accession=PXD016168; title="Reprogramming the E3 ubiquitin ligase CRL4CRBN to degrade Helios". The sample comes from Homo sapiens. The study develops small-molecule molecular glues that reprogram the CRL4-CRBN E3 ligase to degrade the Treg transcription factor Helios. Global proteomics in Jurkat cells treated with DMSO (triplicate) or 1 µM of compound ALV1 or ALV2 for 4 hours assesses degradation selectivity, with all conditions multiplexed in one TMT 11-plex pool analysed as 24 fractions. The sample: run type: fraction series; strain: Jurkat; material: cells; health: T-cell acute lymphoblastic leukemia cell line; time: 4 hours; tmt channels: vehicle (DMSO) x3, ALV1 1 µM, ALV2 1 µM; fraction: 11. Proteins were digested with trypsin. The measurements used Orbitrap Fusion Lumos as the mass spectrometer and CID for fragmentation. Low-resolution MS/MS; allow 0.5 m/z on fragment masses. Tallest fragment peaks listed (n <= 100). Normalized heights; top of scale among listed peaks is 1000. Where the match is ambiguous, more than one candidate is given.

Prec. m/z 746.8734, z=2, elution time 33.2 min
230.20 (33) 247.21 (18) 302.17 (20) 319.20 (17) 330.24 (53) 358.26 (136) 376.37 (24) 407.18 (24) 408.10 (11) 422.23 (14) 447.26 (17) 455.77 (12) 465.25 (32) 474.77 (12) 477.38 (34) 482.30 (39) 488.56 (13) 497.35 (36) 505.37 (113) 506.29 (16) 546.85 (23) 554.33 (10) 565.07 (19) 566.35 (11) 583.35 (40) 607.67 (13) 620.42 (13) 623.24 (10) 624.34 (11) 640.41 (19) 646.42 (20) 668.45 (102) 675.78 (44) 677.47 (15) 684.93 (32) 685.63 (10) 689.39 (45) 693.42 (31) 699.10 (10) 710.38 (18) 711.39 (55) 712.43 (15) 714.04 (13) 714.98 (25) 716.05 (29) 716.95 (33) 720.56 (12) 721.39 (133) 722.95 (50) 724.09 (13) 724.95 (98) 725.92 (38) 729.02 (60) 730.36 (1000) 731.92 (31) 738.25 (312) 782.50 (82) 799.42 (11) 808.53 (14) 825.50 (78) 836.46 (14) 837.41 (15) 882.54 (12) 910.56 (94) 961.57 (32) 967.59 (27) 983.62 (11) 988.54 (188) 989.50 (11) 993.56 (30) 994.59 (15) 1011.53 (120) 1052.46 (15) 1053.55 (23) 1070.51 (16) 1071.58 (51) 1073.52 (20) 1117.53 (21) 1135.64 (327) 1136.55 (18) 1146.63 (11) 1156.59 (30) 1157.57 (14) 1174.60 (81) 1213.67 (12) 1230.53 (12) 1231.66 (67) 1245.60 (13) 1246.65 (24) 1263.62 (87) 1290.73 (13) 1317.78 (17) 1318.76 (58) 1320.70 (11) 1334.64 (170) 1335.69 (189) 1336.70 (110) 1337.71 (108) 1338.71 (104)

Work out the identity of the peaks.
330.24 a1+, 358.26 b1+, 465.25 y4-NH3+, 477.38 a2+, 482.30 y4+, 505.37 b2+, 506.29 b2+ M+1, 583.35 y5+, 668.45 b3+, 693.42 y6-H2O+, 711.39 y6+, 712.43 y6+ M+1, 738.25 precursor-H2O++, 782.50 b4+, 825.50 y7+, 910.56 b5+, 988.54 y8+, 989.50 y8+ M+1, 993.56 b6-H2O+, 1011.53 b6+, 1117.53 y9-H2O+, 1135.64 y9+, 1136.55 y9+ M+1, 1156.59 b7-H2O+, 1174.60 b7+, 1231.66 b8+, 1318.76 b9+

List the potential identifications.
(tmt)-QFYNQTYGSR
Confidence: 99%

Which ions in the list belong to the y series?
y4, y5, y6, y7, y8 and y9.

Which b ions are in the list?
b1, b2, b3, b4, b5, b6, b7, b8 and b9.

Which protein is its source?
OTU domain-containing protein 4 (OTUD4, Q01804), residues 1041 to 1050.

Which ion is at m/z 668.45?
The peak at m/z 668.45 comes from b3+, that is, the first 3 residues (QFY), charge 1+.